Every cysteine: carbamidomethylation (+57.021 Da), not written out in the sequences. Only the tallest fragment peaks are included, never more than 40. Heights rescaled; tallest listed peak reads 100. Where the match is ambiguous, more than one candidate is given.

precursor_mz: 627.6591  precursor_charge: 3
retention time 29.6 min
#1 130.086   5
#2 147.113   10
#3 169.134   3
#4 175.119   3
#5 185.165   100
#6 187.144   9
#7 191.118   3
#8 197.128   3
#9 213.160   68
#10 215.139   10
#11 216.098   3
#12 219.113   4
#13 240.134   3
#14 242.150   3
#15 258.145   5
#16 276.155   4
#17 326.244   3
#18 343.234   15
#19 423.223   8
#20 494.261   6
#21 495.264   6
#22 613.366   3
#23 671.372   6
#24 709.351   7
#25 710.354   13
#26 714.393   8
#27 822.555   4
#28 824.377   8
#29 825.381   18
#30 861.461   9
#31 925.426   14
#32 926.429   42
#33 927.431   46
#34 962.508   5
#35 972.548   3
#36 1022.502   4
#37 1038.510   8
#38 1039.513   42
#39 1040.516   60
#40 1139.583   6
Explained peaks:
147.113  y1
343.234  y3
714.393  y6
861.461  y7
962.508  y8
671.372  b7
130.086  y1-NH3
Call: KIGSLGDM[Oxidation]TTFSFHPVK
Certainty: 90%
PTMs: oxidation on M8
Theoretical neutral mass: 1879.9502 Da
Cleavages seen: 6 of 16
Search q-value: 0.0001
Species: Acetivibrio thermocellus
Neutral mass: 1879.955 Da
Order not fixed by the main ion series: K1-D7, M8-T9, S12-H14, P15-V16

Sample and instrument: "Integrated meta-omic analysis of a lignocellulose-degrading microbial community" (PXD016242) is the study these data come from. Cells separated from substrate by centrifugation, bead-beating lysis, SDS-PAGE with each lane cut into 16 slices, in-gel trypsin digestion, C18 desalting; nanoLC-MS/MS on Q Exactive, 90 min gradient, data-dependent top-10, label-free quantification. The proteins were cleaved with trypsin. Tandem mass spectra were obtained on Q Exactive by means of HCD fragmentation.